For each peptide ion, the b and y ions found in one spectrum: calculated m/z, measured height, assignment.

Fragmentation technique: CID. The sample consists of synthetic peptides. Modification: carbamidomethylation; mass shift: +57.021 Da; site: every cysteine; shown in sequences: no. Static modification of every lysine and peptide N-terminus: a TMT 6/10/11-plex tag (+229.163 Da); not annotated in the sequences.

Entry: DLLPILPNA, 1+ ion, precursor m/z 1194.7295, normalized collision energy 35
345.197 50 b1
458.281 150 b2
571.365 539 b3
624.372 80 y6
668.418 100 b4
737.456 20 y7
781.502 500 b5
850.540 10 y8
894.586 999 b6
991.639 10 b7
1105.682 50 b8

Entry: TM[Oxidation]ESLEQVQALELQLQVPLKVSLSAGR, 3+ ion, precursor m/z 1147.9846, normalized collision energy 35
331.218 10 b1
390.210 30 y4
478.253 10 b2
503.294 30 y5
523.830 30 y8^2
590.326 110 y6
607.296 40 b3
628.898 210 y10^2
678.432 100 y11^2
689.394 100 y7
694.328 50 b4
742.462 80 y12^2
799.004 100 y13^2
807.412 100 b5
863.033 100 y14^2
919.575 230 y15^2
936.455 120 b6
984.096 50 y16^2
1040.638 80 y17^2
1046.652 60 y8
1064.513 130 b7
1076.157 90 y18^2
1159.736 30 y9
1163.582 140 b8
1189.720 60 y20^2
1253.750 100 y21^2
1256.789 999 y10
1291.640 160 b9
1318.271 90 y22^2
1355.857 310 y11
1362.677 130 b10
1374.813 30 y23^2
1377.280 140 b20^2
1418.329 190 y24^2
1426.814 130 b21^2
1470.330 30 b22^2
1475.761 140 b11
1482.850 120 y25^2
1483.916 290 y12
1526.872 50 b23^2
1556.368 70 y26^2
1570.388 30 b24^2
1597.000 220 y13
1604.804 130 b12
1605.907 80 b25^2
1634.417 100 b26^2
1717.888 90 b13
1725.058 110 y14
1838.142 60 y15
1845.947 40 b14
1959.031 30 b15
1967.185 50 y16

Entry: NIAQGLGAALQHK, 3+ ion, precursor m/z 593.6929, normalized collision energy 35
257.171 160 y2^2
321.200 30 y3^2
344.213 50 b1
376.276 509 y1
377.742 230 y4^2
413.261 280 y5^2
448.779 40 y6^2
457.297 70 b2
513.335 999 y2
528.334 170 b3
533.832 10 y8^2
562.343 70 y9^2
626.372 30 y10^2
641.393 290 y3
656.393 130 b4
661.891 30 y11^2
702.401 190 b12^2
713.414 240 b5
718.433 40 y12^2
754.477 200 y4
825.514 90 y5
826.498 190 b6
883.520 100 b7
896.552 20 y6
953.573 60 y7
954.557 160 b8
1025.594 230 b9
1138.678 90 b10
1266.737 90 b11

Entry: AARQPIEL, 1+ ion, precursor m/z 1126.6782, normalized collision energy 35
372.244 50 b2
528.346 250 b3
656.404 160 b4
755.441 40 y6
826.478 40 y7
866.541 80 b6
995.584 999 b7

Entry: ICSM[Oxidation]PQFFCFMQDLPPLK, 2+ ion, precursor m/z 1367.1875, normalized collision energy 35
586.413 147 y3
590.317 59 b3
683.465 999 y4
737.352 118 b4
796.549 500 y5
911.576 59 y6
962.464 29 b6
1039.635 29 y7
1109.532 59 b7
1170.675 88 y8
1256.600 88 b8
1317.744 88 y9
1416.631 29 b9
1477.774 88 y10
1563.700 29 b10
1624.843 88 y11
1694.740 29 b11
1771.911 59 y12
1822.799 29 b12
1937.826 235 b13
1997.023 176 y14

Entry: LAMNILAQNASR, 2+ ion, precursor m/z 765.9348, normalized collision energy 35
262.151 20 y2
333.188 30 y3
343.254 420 b1
414.291 440 b2
447.231 80 y4
545.332 290 b3
559.293 20 y10^2
575.290 120 y5
646.327 380 y6
659.375 649 b4
759.411 290 y7
772.459 400 b5
872.495 200 y8
885.543 569 b6
956.580 390 b7
986.538 470 y9
1084.639 170 b8
1117.578 529 y10
1188.615 999 y11
1198.682 90 b9
1269.719 90 b10
1356.751 130 b11

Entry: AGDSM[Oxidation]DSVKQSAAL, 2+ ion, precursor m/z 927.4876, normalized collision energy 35
301.207 40 b1
358.229 30 b2
473.256 739 b3
489.267 20 y5
560.288 20 b4
683.358 130 b9^2
707.323 30 b5
747.387 170 b10^2
777.388 40 y13^2
790.903 200 b11^2
822.350 500 b6
826.422 500 b12^2
846.525 240 y6
861.940 889 b13^2
909.382 90 b7
945.593 60 y7
1008.451 70 b8
1032.625 999 y8
1147.652 100 y9
1294.687 10 y10
1365.708 20 b9
1381.719 420 y11
1553.768 60 y13

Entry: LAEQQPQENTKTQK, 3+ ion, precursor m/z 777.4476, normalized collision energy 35
343.254 254 b1
376.276 236 y1
414.291 236 b2
481.824 91 y4^2
504.334 145 y2
532.347 109 y5^2
543.334 509 b3
589.369 545 y6^2
605.382 381 y3
653.890 272 y7^2
671.393 436 b4
717.919 109 y8^2
766.446 999 y9^2
799.451 854 b5
830.475 182 y10^2
863.480 345 b11^2
894.504 381 y11^2
896.504 36 b6
914.004 109 b12^2
959.026 218 y12^2
962.640 127 y4
978.034 309 b13^2
994.544 781 y13^2
1024.562 91 b7
1063.688 127 y5
1153.605 182 b8
1177.730 145 y6
1267.648 73 b9
1306.773 91 y7
1368.696 18 b10
1531.884 164 y9

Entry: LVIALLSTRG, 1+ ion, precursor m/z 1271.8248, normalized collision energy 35
442.323 300 b2
555.407 460 b3
626.444 809 b4
646.388 30 y6
717.425 40 y7
739.528 999 b5
830.509 70 y8
852.612 709 b6
929.578 70 y9
939.644 250 b7
1040.692 60 b8
1196.793 999 b9

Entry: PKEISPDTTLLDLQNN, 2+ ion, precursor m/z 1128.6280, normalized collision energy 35
663.887 111 b8^2
684.481 111 b2
714.411 333 b9^2
770.953 777 b10^2
813.523 333 b3
827.495 888 b11^2
829.441 55 y7
926.608 444 b4
941.551 999 b13^2
1013.640 611 b5
1031.537 55 y9
1225.719 611 b7
1243.616 111 y11
1326.767 55 b8
1427.815 111 b9
1540.899 166 b10
1653.983 111 b11
1769.010 55 b12